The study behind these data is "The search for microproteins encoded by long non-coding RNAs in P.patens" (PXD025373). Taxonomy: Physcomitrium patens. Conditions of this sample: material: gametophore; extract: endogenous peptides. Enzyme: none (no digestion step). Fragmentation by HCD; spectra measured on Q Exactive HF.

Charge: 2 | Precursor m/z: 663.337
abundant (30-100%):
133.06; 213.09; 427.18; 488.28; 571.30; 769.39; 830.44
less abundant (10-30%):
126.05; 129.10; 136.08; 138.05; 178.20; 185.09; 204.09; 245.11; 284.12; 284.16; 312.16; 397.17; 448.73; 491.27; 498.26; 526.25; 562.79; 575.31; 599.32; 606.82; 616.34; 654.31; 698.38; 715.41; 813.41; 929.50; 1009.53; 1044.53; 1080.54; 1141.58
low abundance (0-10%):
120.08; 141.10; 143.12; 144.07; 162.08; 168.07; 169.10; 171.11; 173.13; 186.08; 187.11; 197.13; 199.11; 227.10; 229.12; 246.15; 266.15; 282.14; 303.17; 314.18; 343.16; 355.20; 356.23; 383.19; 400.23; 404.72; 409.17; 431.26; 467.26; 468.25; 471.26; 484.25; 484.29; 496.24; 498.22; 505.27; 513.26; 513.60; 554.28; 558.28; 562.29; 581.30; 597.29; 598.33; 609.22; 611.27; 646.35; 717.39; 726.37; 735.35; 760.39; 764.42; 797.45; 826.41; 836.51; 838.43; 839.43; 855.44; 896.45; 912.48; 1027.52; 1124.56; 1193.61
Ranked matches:
#1 (ac)-AAPDVDVQGKGLN 0.99
Modifications: acetylation on the N-terminus
Monoisotopic mass: 1324.6623 Da
Cleavages seen: 12 of 12
Protein match: Uncharacterized protein (PHYPA_000030, A9TPX5)
Position in protein: 2-14
Organism: Physcomitrium patens
Stretches of unproven order: none
Peak assignments:
133.06: y_1
141.10: int AP-CO
143.12: int GL-CO
169.10: int AP
171.11: int GL
185.09: b_2
213.09: int PD
229.12: y_2-NH3
246.15: y_2
282.14: b_3
284.12: int APD
303.17: y_3
312.16: int PDV
314.18: int QGK
343.16: int DVQ
356.23: int GKGL
383.19: int APDV
397.17: b_4
427.18: int PDVD
431.26: y_4
468.25: a_5
471.26: y_5-NH3
488.28: y_5
496.24: b_5
526.25: int PDVDV
562.29: y_11-H2O(2+)
562.79: y_11-NH3(2+)
571.30: y_11(2+)
599.32: y_6-NH3
606.82: y_12(2+)
611.27: b_6
616.34: y_6
654.31: int PDVDVQ
698.38: y_7-NH3
715.41: y_7
813.41: y_8-NH3
830.44: y_8
912.48: y_9-NH3
929.50: y_9
1044.53: y_10
1080.54: b_11
1124.56: y_11-NH3
1141.58: y_11
1193.61: b_12